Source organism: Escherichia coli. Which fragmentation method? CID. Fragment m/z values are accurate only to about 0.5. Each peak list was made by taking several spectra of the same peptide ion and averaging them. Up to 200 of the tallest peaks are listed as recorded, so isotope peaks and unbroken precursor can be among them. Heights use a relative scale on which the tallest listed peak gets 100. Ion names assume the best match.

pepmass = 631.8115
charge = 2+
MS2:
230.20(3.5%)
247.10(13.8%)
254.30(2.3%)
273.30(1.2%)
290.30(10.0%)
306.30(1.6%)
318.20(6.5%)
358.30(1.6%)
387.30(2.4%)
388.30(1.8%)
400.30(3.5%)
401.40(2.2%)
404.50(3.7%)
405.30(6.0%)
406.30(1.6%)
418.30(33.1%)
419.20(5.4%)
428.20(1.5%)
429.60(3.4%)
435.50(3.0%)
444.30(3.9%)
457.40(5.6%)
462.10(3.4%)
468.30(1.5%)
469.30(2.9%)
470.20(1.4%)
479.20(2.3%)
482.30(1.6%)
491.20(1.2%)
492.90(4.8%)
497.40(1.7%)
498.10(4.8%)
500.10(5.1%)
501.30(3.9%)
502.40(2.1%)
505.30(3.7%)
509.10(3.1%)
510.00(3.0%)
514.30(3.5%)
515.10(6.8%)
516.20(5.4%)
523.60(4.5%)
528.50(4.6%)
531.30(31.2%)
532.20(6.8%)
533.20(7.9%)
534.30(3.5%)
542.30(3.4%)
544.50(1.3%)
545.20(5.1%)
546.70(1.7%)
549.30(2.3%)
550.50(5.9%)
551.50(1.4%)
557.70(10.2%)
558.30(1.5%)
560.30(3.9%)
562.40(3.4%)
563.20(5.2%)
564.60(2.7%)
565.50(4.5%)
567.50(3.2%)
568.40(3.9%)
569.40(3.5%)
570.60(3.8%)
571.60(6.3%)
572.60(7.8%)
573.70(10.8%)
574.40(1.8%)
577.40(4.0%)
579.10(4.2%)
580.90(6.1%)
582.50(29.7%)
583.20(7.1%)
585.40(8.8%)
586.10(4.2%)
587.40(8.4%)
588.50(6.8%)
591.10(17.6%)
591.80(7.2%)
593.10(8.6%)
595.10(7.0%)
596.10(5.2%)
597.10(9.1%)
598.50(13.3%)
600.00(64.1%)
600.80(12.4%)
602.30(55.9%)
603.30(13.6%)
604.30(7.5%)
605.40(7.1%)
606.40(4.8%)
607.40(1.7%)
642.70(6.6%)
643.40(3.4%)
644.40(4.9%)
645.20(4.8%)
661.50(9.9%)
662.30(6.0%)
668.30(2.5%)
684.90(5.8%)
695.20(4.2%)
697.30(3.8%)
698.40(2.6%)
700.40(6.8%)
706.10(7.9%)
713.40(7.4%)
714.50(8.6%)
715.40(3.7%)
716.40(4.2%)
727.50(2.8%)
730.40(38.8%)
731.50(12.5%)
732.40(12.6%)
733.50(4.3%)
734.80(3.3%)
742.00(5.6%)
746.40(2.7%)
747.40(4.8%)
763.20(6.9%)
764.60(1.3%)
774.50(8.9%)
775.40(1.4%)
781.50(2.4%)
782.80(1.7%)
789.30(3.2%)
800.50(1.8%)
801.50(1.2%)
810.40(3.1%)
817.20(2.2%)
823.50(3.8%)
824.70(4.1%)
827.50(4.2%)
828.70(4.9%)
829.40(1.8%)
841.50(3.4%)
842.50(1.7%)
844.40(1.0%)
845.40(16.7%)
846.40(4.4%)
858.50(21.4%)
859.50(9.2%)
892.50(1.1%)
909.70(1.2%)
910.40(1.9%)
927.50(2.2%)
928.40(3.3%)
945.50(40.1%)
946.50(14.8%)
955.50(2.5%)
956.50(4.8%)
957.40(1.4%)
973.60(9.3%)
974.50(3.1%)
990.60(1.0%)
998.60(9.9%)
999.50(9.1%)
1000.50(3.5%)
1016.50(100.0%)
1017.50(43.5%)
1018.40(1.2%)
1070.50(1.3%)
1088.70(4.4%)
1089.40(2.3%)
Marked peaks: 418.30 (y3) | 531.30 (y4) | 602.30 (y5) | 730.40 (y6) | 858.50 (y7) | 945.50 (y8) | 1016.50 (y9) | 582.50 (y10²⁺) | 247.10 (b2) | 318.20 (b3) | 405.30 (b4) | 533.20 (b5) | 732.40 (b7) | 845.40 (b8) | 973.60 (b9) | 514.30 (y4-NH3) | 585.40 (y5-NH3) | 713.40 (y6-NH3) | 927.50 (y8-H2O) | 998.60 (y9-H2O) | 955.50 (b9-H2O) | 956.50 (b9-NH3) | 290.30 (y2 or a3) | 406.30 (b4 M+1) | 419.20 (y3 M+1) | 532.20 (y4 M+1) | 534.30 (b5 M+1) | 603.30 (y5 M+1) | 731.50 (y6 M+1) | 733.50 (b7 M+1) | 846.40 (b8 M+1) | 859.50 (y7 M+1) | 946.50 (y8 M+1) | 957.40 (b9-NH3 M+1) | 974.50 (b9 M+1) | 1017.50 (y9 M+1)
Shortlist:
1) VM(ox)ASQQALQDR | 0.99
Chemical formula: C50H87N17O19S; Calculated monoisotopic mass: 1261.6085 Da; Explained intensity: 50%; Protein: Protease 2 (ptrB, P24555); Position in protein: 50-60; Taxon: Escherichia coli; Order not fixed by the main ion series: D10-R11